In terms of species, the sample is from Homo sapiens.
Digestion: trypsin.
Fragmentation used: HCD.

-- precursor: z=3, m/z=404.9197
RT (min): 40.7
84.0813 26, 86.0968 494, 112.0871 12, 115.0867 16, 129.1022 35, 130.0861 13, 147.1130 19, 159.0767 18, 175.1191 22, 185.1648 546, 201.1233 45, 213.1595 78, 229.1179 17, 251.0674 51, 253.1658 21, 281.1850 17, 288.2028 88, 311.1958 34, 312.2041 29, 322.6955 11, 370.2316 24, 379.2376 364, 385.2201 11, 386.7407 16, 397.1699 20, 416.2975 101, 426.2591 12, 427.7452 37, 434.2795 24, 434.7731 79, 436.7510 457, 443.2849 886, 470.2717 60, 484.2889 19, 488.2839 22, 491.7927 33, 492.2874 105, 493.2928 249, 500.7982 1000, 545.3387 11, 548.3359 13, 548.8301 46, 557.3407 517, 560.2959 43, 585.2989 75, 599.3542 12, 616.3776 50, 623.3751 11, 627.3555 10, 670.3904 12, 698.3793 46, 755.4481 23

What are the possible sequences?
VIDLRAELRK
Conf.: 99%

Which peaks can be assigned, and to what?
Imm-K-NH3 = 84.0813, Imm-L/I = 86.0968, Imm-R-NH3 = 112.0871, y1-H2O = 129.1022, y1-NH3 = 130.0861, y1 = 147.1130, a2 = 185.1648, internal-ID-CO = 201.1233, b2 = 213.1595, internal-ID = 229.1179, internal-DLR = 385.2201, y6²⁺ = 386.7407, y3 = 416.2975, y7-H2O²⁺ = 434.2795, y7-NH3²⁺ = 434.7731, y7²⁺ = 443.2849, internal-LRAE = 470.2717, y8-H2O²⁺ = 491.7927, y8-NH3²⁺ = 492.2874, y8²⁺ = 500.7982, y4 = 545.3387, y9-H2O²⁺ = 548.3359, y9-NH3²⁺ = 548.8301, y9²⁺ = 557.3407, y5-NH3 = 599.3542, y5 = 616.3776, y6-NH3 = 755.4481

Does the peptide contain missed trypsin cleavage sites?
The number of missed sites is 2: after R5 and R9.

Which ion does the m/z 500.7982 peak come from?
m/z 500.7982 corresponds to y8²⁺, i.e. the last 8 residues (DLRAELRK), charge 2+.

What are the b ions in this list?
b2.

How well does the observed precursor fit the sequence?
Theoretical m/z 404.9189; mass error +1.9 ppm.